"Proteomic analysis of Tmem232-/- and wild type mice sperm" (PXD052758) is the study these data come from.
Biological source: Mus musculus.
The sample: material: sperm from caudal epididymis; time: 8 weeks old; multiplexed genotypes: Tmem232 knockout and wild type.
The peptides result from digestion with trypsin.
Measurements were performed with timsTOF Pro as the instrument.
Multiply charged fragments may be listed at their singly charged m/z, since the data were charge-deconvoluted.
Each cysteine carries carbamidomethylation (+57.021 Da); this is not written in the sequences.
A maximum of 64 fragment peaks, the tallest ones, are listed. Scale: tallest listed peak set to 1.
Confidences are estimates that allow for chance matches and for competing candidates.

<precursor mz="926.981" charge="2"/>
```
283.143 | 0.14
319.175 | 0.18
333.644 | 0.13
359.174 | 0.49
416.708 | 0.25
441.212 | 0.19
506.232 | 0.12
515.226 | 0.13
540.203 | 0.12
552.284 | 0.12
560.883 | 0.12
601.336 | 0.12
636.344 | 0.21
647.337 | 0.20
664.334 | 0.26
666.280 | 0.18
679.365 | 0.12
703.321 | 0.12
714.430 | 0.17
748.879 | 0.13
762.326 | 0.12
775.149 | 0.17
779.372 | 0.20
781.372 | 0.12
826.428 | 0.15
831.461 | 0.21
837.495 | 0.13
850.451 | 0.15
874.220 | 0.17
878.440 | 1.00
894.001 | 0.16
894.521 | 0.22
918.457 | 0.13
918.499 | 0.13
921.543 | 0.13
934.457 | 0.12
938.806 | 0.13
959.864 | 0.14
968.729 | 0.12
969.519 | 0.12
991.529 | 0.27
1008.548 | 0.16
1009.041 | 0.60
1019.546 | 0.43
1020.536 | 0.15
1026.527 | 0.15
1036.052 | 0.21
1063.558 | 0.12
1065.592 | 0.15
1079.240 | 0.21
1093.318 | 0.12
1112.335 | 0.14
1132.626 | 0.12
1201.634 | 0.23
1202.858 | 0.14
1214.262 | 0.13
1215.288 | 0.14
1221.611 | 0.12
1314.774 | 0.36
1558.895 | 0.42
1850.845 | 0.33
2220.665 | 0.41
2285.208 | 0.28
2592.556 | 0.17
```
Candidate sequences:
1) MNLFQSITSALDNSLAK (0.90)
Modifications: none
Elemental formula: C80H133N21O27S
Theoretical neutral mass: 1851.9400 Da
Share of listed intensity explained: 17%
Backbone bonds with an ion: 6 of 16
Source protein: 2-oxoisovalerate dehydrogenase subunit beta, mitochondrial (Bckdhb, Q6P3A8)
Position in protein: 69-85
Observed mass: 1851.947 Da
Stretches of unproven order: M1-L3, F4-S6, A10-L11, D12-K17
Annotated peaks: 359.174 b3+, 1019.546 y10+, 1201.634 y12-H2O+, 831.461 y8+, 647.337 y6+, 918.499 y9+, 918.457 parent-NH3++, 703.321 b6-H2O+, 1132.626 y11+, 601.336 y12-H2O++